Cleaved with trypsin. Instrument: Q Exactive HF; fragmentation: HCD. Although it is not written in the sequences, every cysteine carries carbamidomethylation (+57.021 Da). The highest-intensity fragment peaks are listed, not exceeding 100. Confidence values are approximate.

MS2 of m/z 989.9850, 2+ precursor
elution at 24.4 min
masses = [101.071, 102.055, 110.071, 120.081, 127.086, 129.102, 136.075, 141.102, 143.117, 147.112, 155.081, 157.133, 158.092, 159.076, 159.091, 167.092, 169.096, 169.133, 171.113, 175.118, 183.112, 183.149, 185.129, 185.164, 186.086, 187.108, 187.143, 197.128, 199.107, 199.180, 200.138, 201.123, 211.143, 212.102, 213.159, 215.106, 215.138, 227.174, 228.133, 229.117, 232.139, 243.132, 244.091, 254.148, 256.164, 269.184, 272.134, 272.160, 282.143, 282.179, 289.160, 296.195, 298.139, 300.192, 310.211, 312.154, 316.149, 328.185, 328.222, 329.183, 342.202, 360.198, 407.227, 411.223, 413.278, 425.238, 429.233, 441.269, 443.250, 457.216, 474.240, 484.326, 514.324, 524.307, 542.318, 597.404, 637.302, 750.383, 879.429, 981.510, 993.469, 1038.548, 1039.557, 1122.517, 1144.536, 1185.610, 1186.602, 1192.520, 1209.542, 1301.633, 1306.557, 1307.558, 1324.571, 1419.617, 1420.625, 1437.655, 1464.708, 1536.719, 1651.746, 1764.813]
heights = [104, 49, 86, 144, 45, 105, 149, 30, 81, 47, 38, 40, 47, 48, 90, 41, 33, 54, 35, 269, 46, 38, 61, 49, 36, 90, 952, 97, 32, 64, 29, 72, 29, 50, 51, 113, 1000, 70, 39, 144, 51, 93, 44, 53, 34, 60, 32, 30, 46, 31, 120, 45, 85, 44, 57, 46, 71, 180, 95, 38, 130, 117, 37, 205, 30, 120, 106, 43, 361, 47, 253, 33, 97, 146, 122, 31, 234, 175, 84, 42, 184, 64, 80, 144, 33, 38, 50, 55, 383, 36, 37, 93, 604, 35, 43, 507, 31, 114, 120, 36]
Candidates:
#1 TLLDVLDSENELYNANR | 99%
Calculated monoisotopic mass: 1977.9643 Da
Intensity explained: 74%
Backbone bonds with an ion: 15 of 16
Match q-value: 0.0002
Fragment annotation: 175.118 = y1 | 289.160 = y2 | 360.198 = y3 | 474.240 = y4 | 637.302 = y5 | 750.383 = y6 | 879.429 = y7 | 993.469 = y8 | 1122.517 = y9 | 1209.542 = y10 | 1324.571 = y11 | 1437.655 = y12 | 1536.719 = y13 | 1651.746 = y14 | 1764.813 = y15 | 215.138 = b2 | 328.222 = b3 | 443.250 = b4 | 542.318 = b5 | 158.092 = y1-NH3 | 272.134 = y2-NH3 | 457.216 = y4-NH3 | 1192.520 = y10-NH3 | 1306.557 = y11-H2O | 1307.558 = y11-NH3 | 1420.625 = y12-NH3 | 197.128 = b2-H2O | 310.211 = b3-H2O | 425.238 = b4-H2O | 524.307 = b5-H2O | 187.143 = a2 | 514.324 = a5 | 185.164 = int VL-CO | 186.086 = int NA | 199.180 = int LL-CO | 201.123 = int LD-CO | 213.159 = int VL | 227.174 = int LL | 229.117 = int LD | 243.132 = int EL | 244.091 = int EN | 298.139 = int LDS-H2O | 316.149 = int LDS | 328.185 = int LDV | 342.202 = int LLD | 441.269 = int LLDV | 102.055 = E immonium | 136.075 = Y immonium